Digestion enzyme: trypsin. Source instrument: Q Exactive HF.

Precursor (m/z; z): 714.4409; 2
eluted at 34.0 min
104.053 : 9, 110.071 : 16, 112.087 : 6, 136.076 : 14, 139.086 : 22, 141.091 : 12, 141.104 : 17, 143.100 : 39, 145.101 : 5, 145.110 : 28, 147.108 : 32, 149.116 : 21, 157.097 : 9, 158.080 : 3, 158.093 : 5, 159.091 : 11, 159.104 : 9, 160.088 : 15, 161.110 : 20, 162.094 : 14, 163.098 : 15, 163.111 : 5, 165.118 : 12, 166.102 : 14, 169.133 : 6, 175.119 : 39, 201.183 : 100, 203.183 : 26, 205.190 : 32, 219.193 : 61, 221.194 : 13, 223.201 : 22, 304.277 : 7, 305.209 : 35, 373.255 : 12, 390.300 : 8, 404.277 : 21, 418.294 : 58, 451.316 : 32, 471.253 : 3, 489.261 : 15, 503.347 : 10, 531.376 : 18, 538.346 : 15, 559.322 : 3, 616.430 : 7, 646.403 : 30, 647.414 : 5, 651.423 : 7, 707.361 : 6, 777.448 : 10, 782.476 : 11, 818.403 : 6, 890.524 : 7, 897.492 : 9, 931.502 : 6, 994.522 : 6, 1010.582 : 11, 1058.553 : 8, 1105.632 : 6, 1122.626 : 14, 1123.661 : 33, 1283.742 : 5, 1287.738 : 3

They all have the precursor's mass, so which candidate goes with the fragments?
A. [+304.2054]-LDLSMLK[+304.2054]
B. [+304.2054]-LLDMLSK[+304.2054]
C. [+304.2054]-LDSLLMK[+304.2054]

Option B, [+304.2054]-LLDMLSK[+304.2054]. Count of matched b and y ions: 5 for A, 11 for B and 3 for C.

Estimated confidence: 99%
Assignments:
  451.316 y(1)
  538.346 y(2)
  651.423 y(3)
  782.476 y(4)
  897.492 y(5)
  1010.582 y(6)
  418.294 b(1)
  531.376 b(2)
  646.403 b(3)
  777.448 b(4)
  890.524 b(5)
  390.300 a(1)
  104.053 immonium M
  305.209 tag ion